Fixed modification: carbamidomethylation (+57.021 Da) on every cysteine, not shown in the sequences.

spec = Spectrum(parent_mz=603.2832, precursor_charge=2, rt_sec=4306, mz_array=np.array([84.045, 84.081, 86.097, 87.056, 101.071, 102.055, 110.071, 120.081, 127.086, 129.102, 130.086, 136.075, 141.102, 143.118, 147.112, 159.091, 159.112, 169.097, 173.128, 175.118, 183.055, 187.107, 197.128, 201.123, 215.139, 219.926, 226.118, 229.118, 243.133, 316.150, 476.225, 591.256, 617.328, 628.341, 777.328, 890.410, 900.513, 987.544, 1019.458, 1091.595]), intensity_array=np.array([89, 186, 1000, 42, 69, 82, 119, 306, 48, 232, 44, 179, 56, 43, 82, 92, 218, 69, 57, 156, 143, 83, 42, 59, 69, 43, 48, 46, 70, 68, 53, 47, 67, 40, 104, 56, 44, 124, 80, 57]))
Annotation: 86.097 L/I immonium | 159.112 a2 | 175.118 y1 | 777.328 y5 | 159.091 W immonium | 84.045 E-H2O immonium | 187.107 b2 | 102.055 E immonium | 1019.458 y7 | 243.133 internal EI | 215.139 internal EI-CO | 169.097 b2-H2O | 316.150 b3 | 201.123 internal VE-CO | 890.410 y6 | 476.225 y3 | 591.256 y4 | 229.118 internal VE
Top candidate: SVEIWDWDR - 0.99
Modifications: none
Formula: C55H76N14O17
Calculated mass: 1204.5513 Da
Error: +0.5 ppm
Intensity explained: 54%
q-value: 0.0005
Protein match: Protein kinase C alpha type (PRKCA, P17252)
Position in protein: 241-249
Protein's organism: Homo sapiens
Observed mass: 1204.552 Da

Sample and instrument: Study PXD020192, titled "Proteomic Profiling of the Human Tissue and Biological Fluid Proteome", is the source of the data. The biological source of the sample is Homo sapiens. Recorded for this sample: material: frontal cortex; clinical group: normal. The peptides result from digestion with trypsin. Acquired on Q Exactive HF with HCD.